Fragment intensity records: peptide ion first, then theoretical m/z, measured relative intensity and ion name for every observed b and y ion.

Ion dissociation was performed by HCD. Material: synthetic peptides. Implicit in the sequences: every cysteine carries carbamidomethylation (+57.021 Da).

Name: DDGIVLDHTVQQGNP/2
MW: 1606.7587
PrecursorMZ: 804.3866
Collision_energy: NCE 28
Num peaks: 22
116.071 999 y1
230.114 240 y2
231.061 111 b2
287.135 108 y3
288.083 713 b3
401.167 698 b4
415.194 70 y4
500.235 246 b5
543.252 79 y5
597.293 73 b11(2+)
661.323 188 b12(2+)
689.833 365 b13(2+)
746.855 109 b14(2+)
746.873 109 y14(2+)
966.453 234 b9
1065.521 614 b10
1108.538 98 y10
1193.580 926 b11
1207.607 117 y11
1321.638 260 b12
1378.660 193 b13
1492.703 347 b14

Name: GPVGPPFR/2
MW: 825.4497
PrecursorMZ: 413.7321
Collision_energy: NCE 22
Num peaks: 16
155.081 445 b2
175.119 16 y1
254.150 211 b3
258.650 60 y4(2+)
287.161 9 y5(2+)
311.171 199 b4
322.187 6 y2
336.695 25 y6(2+)
385.221 111 y7(2+)
408.224 12 b5
419.240 30 y3
505.277 3 b6
516.293 493 y4
573.314 999 y5
652.345 6 b7
672.383 331 y6

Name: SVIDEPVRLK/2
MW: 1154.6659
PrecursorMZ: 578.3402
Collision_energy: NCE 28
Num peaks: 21
147.113 60 y1
187.108 633 b2
260.197 36 y2
300.192 121 b3
306.713 27 y5(2+)
371.235 64 y6(2+)
415.219 132 b4
416.298 54 y3
428.748 84 y7(2+)
448.745 10 b8(2+)
485.290 942 y8(2+)
515.366 25 y4
534.824 75 y9(2+)
544.261 55 b5
612.419 809 y5
641.314 6 b6
741.462 451 y6
856.489 999 y7
896.484 39 b8
969.573 676 y8
1009.568 43 b9

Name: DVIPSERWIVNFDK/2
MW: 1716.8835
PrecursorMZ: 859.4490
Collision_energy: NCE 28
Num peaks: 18
147.113 170 y1
215.103 484 b2
262.140 174 y2
328.187 105 b3
409.208 142 y3
523.251 284 y4
622.320 106 y5
695.859 999 y11(2+)
752.401 181 y12(2+)
801.936 121 y13(2+)
983.495 68 b8
1096.579 137 b9
1195.647 206 b10
1293.659 62 y10
1309.690 163 b11
1390.711 557 y11
1456.758 94 b12
1571.785 163 b13

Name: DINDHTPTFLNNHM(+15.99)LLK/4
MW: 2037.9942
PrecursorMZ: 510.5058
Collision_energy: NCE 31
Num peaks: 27
147.113 428 y1
229.118 342 b2
260.197 156 y2
329.191 53 y5(2+)
348.651 16 b6(2+)
373.281 66 y3
386.213 64 y6(2+)
443.234 109 y7(2+)
448.576 105 y11(3+)
499.776 243 y8(2+)
520.316 107 y4
527.945 260 y13(3+)
566.287 180 y14(3+)
573.310 265 y9(2+)
595.247 30 b5
604.302 999 y15(3+)
623.834 105 y10(2+)
657.375 159 y5
672.361 579 y11(2+)
696.295 50 b6
722.884 231 y12(2+)
771.418 169 y6
791.414 62 y13(2+)
885.461 270 y7
894.395 23 b8
998.545 91 y8
1145.614 31 y9

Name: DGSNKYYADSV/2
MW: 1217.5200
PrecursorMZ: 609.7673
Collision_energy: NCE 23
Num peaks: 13
118.086 203 y1
173.056 78 b2
205.118 875 y2
260.088 108 b3
320.145 200 y3
391.182 154 y4
507.712 287 b9(2+)
551.228 598 b10(2+)
665.289 256 b6
828.352 475 b7
899.389 553 b8
1014.416 999 b9
1101.448 312 b10

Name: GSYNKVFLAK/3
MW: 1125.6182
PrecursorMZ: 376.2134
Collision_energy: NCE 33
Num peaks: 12
145.061 226 b2
147.113 999 y1
218.150 810 y2
331.234 326 y3
353.237 35 y6(2+)
410.258 122 y7(2+)
478.302 518 y4
491.790 53 y8(2+)
577.371 330 y5
649.330 61 b6
705.466 186 y6
819.509 107 y7

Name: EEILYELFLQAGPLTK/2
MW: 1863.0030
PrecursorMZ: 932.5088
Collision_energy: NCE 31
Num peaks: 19
147.113 41 y1
248.160 321 y2
259.092 999 b2
361.245 27 y3
372.177 830 b3
458.297 657 y4
485.261 214 b4
515.319 725 y5
586.356 686 y6
648.324 140 b5
714.414 434 y7
777.367 165 b6
827.499 562 y8
974.567 745 y9
1037.519 100 b8
1087.651 609 y10
1216.694 571 y11
1379.757 533 y12
1492.841 213 y13

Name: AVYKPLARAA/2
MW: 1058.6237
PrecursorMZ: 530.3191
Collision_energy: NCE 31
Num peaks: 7
171.113 57 b2
299.687 52 y6(2+)
363.735 57 y7(2+)
445.266 33 y8(2+)
598.367 999 y6
726.462 89 y7
889.525 190 y8

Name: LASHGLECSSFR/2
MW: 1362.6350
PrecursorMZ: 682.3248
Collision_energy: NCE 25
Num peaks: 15
175.119 18 y1
185.128 34 b2
409.219 211 y3
466.241 105 b5
546.748 874 y9(2+)
579.325 66 b6
590.264 999 y10(2+)
625.783 280 y11(2+)
656.282 158 y5
708.367 75 b7
785.325 202 y6
898.409 174 y7
955.430 797 y8
1092.489 77 y9
1179.521 80 y10

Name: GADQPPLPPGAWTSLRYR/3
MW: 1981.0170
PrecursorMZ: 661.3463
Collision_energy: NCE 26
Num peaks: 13
129.066 33 b2
175.119 5 y1
244.093 233 b3
372.151 94 b4
469.204 44 b5
603.823 22 y10(2+)
652.349 268 y11(2+)
679.341 14 b7
708.891 24 y12(2+)
757.417 434 y13(2+)
805.944 999 y14(2+)
869.973 7 y15(2+)
927.487 5 y16(2+)

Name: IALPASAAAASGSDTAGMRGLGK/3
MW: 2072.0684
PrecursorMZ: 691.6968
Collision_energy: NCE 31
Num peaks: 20
147.113 109 y1
185.128 538 b2
298.213 82 b3
618.804 92 y13(2+)
654.322 129 y14(2+)
689.841 153 y15(2+)
718.403 81 y7
725.359 214 y16(2+)
760.878 112 y17(2+)
789.440 45 y8
804.394 374 y18(2+)
839.912 204 y19(2+)
888.439 999 y20(2+)
890.488 53 y9
944.981 88 y21(2+)
980.499 61 y22(2+)
1149.568 82 y12
1236.600 132 y13
1307.637 97 y14
1378.674 80 y15

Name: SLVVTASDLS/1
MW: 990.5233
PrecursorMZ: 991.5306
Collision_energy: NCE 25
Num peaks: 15
201.123 235 b2
219.134 29 y2
300.192 999 b3
334.161 14 y3
399.260 732 b4
421.193 70 y4
492.230 82 y5
500.308 546 b5
571.345 540 b6
593.278 394 y6
658.377 239 b7
692.346 165 y7
773.404 682 b8
791.415 30 y8
886.488 301 b9